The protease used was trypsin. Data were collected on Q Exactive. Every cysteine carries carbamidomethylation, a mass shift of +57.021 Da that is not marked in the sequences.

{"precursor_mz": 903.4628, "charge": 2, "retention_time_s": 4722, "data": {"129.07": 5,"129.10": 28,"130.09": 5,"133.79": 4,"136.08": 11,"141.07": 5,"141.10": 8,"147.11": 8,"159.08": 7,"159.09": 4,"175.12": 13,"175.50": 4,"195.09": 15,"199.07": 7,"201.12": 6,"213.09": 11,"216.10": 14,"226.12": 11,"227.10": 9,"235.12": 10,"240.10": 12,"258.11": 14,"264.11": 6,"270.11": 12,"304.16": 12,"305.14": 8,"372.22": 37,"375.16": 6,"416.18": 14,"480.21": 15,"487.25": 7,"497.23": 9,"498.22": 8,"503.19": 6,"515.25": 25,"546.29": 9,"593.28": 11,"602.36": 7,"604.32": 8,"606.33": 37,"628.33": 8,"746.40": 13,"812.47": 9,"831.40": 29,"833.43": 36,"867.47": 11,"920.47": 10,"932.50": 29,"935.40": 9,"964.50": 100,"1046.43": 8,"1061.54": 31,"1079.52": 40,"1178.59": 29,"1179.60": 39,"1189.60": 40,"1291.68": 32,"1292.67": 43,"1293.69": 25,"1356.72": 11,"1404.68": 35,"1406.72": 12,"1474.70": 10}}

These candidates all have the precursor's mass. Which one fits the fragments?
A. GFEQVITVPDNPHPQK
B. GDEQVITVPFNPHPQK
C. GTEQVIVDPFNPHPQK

Option C. The counts of b and y ions that match are 3 for A, 4 for B and 11 for C.

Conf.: 99%
Fragment assignments: y1 = 147.11, y3 = 372.22, y5 = 606.33, y8 = 964.50, y9 = 1079.52, y10 = 1178.59, y11 = 1291.68, b2 = 159.08, b4 = 416.18, b5 = 515.25, b6 = 628.33, y1-18 = 129.10, y1-17 = 130.09, b2-18 = 141.07, b3-18 = 270.11, b5-18 = 497.23, b5-17 = 498.22, a5 = 487.25, int. PFNPH = 593.28, y10 iso1 = 1179.60